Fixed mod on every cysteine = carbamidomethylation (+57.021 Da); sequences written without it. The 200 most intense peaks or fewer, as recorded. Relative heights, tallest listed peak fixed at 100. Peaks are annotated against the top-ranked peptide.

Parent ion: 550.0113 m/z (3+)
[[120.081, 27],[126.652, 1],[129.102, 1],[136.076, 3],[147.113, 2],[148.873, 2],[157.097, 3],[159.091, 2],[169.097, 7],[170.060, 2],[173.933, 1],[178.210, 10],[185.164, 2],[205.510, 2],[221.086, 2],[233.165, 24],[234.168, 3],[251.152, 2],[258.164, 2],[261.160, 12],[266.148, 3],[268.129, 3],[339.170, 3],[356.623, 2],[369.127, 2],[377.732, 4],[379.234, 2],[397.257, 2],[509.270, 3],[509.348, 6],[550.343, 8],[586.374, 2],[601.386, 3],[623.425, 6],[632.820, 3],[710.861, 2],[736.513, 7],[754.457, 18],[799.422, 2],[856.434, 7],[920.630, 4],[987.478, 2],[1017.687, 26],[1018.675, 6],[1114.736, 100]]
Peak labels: y1 +K at 147.113, y3 +HL at 397.257, y5 +IL at 623.425, y6 +L at 736.513, y8 +AI at 920.630, y9 +P at 1017.687, y9²⁺ at 509.348, y10 +P at 1114.736, y11²⁺ +S at 601.386, b2 +FL at 261.160, y1-H2O at 129.102, a2 at 233.165, int. PA at 169.097, int. LH at 251.152, int. PPA at 266.148, int. PPAI at 379.234, imm. F at 120.081, a2+i at 234.168
Interpretation: FLVSSPPAILILHLK (confident)
PTMs: none
Theoretical neutral mass: 1647.0123 Da
Cleavages seen: 9 of 14
Measured neutral mass: 1647.012 Da

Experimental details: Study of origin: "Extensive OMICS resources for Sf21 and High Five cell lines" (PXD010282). Species listed for the study: Spodoptera frugiperda and Trichoplusia ni. The sample: strain: High Five; material: cells; extract: tryptic peptides, high pH reversed-phase prefractionated; method: MaxQuant Andromeda peak list, HCD FTMS. Digestion: trypsin. Multiply charged fragments may be listed at their singly charged m/z, since the data were charge-deconvoluted.